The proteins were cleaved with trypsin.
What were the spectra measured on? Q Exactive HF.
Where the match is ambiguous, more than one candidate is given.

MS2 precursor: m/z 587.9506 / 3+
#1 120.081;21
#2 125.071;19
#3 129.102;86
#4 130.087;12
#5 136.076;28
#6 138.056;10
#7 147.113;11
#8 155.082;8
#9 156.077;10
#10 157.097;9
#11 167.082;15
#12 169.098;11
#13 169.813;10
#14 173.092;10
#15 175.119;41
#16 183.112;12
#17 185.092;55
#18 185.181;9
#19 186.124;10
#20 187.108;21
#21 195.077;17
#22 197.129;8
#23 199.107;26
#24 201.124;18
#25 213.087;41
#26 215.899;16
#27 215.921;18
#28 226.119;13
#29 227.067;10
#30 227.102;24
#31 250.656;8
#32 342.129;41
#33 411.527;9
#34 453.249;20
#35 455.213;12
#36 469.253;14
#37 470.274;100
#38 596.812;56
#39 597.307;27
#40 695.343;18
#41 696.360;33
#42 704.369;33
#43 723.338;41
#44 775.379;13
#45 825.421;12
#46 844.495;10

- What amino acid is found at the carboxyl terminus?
  It is arginine (R).

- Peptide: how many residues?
  The peptide is 15 residues long.

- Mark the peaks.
  y1+ at 175.119, y4+ at 470.274, y6+ at 696.360, y7+ at 825.421, y10++ at 596.812, y13++ at 775.379, b2+ at 213.087, b3+ at 342.129, b4+ at 455.213, y4-NH3+ at 453.249, b2-H2O+ at 195.077, a2+ at 185.092, PT internal at 199.107, PE internal at 227.102, PNREPE internal at 723.338

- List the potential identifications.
  DPELDPNREPEPPTR
How sure: almost certain, 99%
Other contenders: nothing close

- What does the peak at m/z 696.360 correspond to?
  The identity of the m/z 696.360 peak is y6+: the last 6 residues (PEPPTR), charge 1+.

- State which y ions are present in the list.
  y1, y4, y6, y7, y10 and y13.

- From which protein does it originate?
  Uncharacterized protein C16A3.08c (Aud_003385, A0A8E0QPE2, Aspergillus udagawae), residues 16 to 30 (shared; other genes: 3).

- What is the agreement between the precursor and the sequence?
  Theory gives m/z 587.9516; the error is then -1.7 ppm.